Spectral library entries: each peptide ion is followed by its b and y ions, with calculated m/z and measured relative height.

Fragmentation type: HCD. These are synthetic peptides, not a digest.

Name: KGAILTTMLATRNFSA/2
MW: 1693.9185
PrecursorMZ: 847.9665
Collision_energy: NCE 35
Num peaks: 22
177.087 5 y2
186.124 14 b2
257.161 41 b3
370.245 88 b4
483.329 28 b5
584.377 11 b6
594.299 9 y5
629.371 4 b12++
685.424 4 b7
686.392 4 b13++
695.347 20 y6
766.384 43 y7
803.443 6 b15++
816.465 8 b8
879.468 42 y8
929.549 4 b9
1010.509 45 y9
1111.556 62 y10
1212.604 100 y11
1325.688 69 y12
1438.772 10 y13
1566.831 7 y15

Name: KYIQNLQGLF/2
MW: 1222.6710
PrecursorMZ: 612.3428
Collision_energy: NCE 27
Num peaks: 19
166.086 85 y1
279.170 20 y2
292.166 4 b2
324.179 2 b5++
336.192 7 y3
380.721 6 b6++
405.250 12 b3
444.751 4 b7++
464.250 13 y4
473.261 32 b8++
529.803 3 b9++
533.308 8 b4
647.351 13 b5
691.377 3 y6
760.435 19 b6
819.436 3 y7
888.494 37 b7
945.515 100 b8
1058.599 40 b9

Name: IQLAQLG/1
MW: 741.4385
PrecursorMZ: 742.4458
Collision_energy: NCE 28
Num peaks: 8
242.150 39 b2
317.182 26 y3
355.234 43 b3
388.219 9 y4
426.271 62 b4
501.303 27 y5
554.330 85 b5
667.414 100 b6

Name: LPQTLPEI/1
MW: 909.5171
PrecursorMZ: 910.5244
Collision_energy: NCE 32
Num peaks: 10
211.144 16 b2
261.145 3 y2
339.203 18 b3
358.197 53 y3
440.250 100 b4
471.281 11 y4
553.334 28 b5
650.387 1 b6
779.430 4 b7
797.440 5 y7

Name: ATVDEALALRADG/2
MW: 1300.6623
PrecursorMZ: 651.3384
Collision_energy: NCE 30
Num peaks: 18
173.092 39 b2
191.066 5 y2
262.103 4 y3
272.160 2 b3
387.187 15 b4
418.204 42 y4
516.230 10 b5
531.289 50 y5
587.267 12 b6
602.326 100 y6
700.351 4 b7
715.410 82 y7
771.388 3 b8
786.447 70 y8
915.489 41 y9
1030.516 92 y10
1040.573 9 b10
1129.585 30 y11

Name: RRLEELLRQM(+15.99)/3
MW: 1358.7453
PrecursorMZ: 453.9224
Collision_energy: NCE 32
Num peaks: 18
157.108 24 b2++
166.053 23 y1
213.650 5 b3++
278.172 45 b4++
294.112 5 y2
313.210 3 b2
342.693 74 b5++
399.235 100 b6++
450.213 28 y3
455.777 76 b7++
533.828 45 b8++
555.336 7 b4
563.297 48 y4
597.857 22 b9++
676.381 29 y5
797.463 7 b6
805.424 11 y6
910.547 6 b7

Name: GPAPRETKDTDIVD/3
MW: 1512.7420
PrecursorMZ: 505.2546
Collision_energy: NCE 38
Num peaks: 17
134.045 59 y1
155.081 51 b2
226.119 26 b3
233.113 19 y2
419.233 6 b8++
461.224 2 y4
476.746 22 b9++
479.272 4 b5
527.270 26 b10++
584.783 100 b11++
608.315 6 b6
641.325 14 b12++
709.363 11 b7
837.458 12 b8
952.485 14 b9
1053.532 4 b10
1168.559 10 b11

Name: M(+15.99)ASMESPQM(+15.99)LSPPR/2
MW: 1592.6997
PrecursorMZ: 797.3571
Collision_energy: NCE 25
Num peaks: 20
175.119 2 y1
219.080 41 b2
272.172 4 y2
306.112 21 b3
369.224 100 y3
437.152 4 b4
456.257 45 y4
514.763 2 y9++
566.195 18 b5
569.341 13 y5
653.227 15 b6
688.321 3 y12++
941.487 62 y8
1025.374 4 b9
1028.519 54 y9
1138.458 12 b10
1157.562 27 y10
1225.490 31 b11
1288.602 21 y11
1375.634 15 y12

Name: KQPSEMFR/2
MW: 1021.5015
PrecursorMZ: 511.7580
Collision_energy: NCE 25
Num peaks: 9
175.119 2 y1
257.161 10 b2
322.187 1 y2
383.681 3 y6++
447.711 3 y7++
453.228 3 y3
669.302 2 y5
766.355 100 y6
894.414 12 y7

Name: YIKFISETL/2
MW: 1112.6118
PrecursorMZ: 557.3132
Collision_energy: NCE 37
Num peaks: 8
132.102 98 y1
233.150 100 y2
277.155 20 b2
405.250 10 b3
552.318 54 b4
665.402 17 b5
752.434 7 b6
837.472 13 y7

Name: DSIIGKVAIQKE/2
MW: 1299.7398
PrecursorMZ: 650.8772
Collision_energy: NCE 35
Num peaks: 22
148.060 5 y1
203.066 43 b2
276.155 100 y2
316.150 78 b3
404.214 22 y3
429.234 17 b4
436.764 10 y8++
486.256 9 b5
493.306 22 y9++
517.298 19 y4
549.848 5 y10++
588.335 29 y5
593.364 5 y11++
614.351 7 b6
687.404 16 y6
713.419 22 b7
784.456 22 b8
815.499 10 y7
872.520 72 y8
897.540 7 b9
985.604 31 y9
1025.599 5 b10

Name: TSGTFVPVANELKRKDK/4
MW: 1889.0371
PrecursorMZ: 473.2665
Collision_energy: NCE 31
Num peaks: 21
147.113 5 y1
189.087 4 b2
246.108 3 b3
262.140 2 y2
347.156 6 b4
394.261 2 y6++
433.258 41 y11+++
494.225 15 b5
515.804 4 y8++
546.336 3 y4
551.322 43 y9++
593.293 3 b6
600.857 22 y10++
649.383 100 y11++
674.431 3 y5
698.917 3 y12++
772.451 1 y13++
787.515 2 y6
916.557 1 y7
1030.600 2 y8
1101.637 4 y9

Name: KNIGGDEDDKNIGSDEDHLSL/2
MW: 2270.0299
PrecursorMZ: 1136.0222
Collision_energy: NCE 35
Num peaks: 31
110.071 100 imm(H)
219.134 8 y2
243.145 38 b2
356.229 52 b3
413.251 16 b4
469.277 45 y4
470.272 10 b5
584.304 12 y5
585.299 42 b6
650.312 4 b12++
713.346 19 y6
714.342 16 b7
828.373 10 y7
829.369 35 b8
844.374 5 b16++
901.887 23 b17++
915.405 10 y8
944.396 57 b9
958.411 7 y18++
970.417 61 b18++
972.427 45 y9
1014.953 9 y19++
1026.959 26 b19++
1070.475 14 b20++
1071.975 6 y20++
1072.491 28 b10
1085.511 15 y10
1186.533 10 b11
1199.554 15 y11
1299.618 15 b12
1327.649 13 y12

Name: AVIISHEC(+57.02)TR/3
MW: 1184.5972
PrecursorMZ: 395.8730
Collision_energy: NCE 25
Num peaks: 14
171.113 25 b2
175.119 2 y1
276.167 1 y2
284.197 2 b3
351.653 32 y5++
395.169 80 y6++
436.197 7 y3
451.711 57 y7++
508.253 100 y8++
557.787 6 y9++
565.240 18 y4
702.299 9 y5
789.331 44 y6
902.415 4 y7